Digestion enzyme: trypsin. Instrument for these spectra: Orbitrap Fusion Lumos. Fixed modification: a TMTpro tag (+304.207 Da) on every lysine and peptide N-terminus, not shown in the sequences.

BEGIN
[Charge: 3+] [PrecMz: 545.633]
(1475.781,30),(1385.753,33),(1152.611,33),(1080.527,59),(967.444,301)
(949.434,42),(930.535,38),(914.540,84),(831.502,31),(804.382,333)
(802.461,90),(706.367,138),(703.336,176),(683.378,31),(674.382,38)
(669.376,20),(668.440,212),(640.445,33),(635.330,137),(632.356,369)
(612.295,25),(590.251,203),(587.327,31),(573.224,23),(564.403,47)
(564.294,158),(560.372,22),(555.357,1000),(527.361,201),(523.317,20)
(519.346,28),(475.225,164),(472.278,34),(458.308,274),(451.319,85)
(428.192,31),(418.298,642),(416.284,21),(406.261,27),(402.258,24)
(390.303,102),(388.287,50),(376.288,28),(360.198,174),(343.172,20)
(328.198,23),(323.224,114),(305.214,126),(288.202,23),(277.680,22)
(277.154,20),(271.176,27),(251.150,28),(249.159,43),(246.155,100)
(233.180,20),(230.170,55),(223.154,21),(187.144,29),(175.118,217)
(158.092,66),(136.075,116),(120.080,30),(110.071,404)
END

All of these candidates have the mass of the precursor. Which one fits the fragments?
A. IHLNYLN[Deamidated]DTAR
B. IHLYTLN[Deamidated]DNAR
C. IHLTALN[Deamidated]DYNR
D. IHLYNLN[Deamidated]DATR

Candidate B.

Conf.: 0.99
Annotated peaks: 110.071 is imm H | 136.075 is imm Y | 158.092 is y1-NH3 | 175.118 is y1 | 223.154 is internal HL-CO | 246.155 is y2 | 249.159 is internal LY-CO | 251.150 is internal HL | 277.154 is internal LY | 305.214 is whole tag | 343.172 is y3-NH3 | 360.198 is y3 | 390.303 is a1 | 418.298 is b1 | 475.225 is y4 | 523.317 is b6^2 | 527.361 is a2 | 555.357 is b2 | 573.224 is y5-NH3 | 590.251 is y5 | 640.445 is a3 | 668.440 is b3 | 703.336 is y6 | 804.382 is y7 | 831.502 is b4 | 914.540 is b5-H2O | 949.434 is y8-H2O | 967.444 is y8 | 1080.527 is y9